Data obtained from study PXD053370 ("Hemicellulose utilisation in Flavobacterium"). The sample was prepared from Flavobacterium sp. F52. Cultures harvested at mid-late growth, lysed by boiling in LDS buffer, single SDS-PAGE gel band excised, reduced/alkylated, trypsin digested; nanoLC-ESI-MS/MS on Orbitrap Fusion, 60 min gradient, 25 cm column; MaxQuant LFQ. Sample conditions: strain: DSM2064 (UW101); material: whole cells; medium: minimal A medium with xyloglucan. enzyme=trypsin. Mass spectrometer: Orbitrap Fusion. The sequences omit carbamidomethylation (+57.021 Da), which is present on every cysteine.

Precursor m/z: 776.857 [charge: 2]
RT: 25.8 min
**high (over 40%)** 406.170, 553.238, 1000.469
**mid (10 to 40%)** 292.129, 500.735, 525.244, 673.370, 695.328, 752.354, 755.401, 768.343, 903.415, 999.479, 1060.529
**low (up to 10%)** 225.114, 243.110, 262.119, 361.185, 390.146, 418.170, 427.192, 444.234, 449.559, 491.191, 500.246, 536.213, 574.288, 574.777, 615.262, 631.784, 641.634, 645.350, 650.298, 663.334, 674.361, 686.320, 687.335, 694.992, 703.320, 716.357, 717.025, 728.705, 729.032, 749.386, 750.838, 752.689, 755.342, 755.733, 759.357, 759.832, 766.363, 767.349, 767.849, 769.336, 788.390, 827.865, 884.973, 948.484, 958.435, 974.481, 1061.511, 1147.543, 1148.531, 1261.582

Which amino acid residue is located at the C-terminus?
Arginine [R].

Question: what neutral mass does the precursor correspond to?
1551.699 Da; that is (m/z − 1.00728) times 2.

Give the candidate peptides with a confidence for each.
YQNFPN(+0.98)DVNVGER
Confidence: high
Competing matches: none in contention

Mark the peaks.
y3 at 361.185; y5 at 574.288; y6 at 673.370; y7 at 788.390; y8 at 903.415; y9 at 1000.469; y9++ at 500.735; y10 at 1147.543; y11 at 1261.582; y12++ at 695.328; b2 at 292.129; b3 at 406.170; b4 at 553.238; b5 at 650.298; y12-H2O++ at 686.320; b4-NH3 at 536.213; a4 at 525.244; precursor-H2O++ at 767.849; precursor-NH3++ at 768.343; int. QN at 243.110; int. NF at 262.119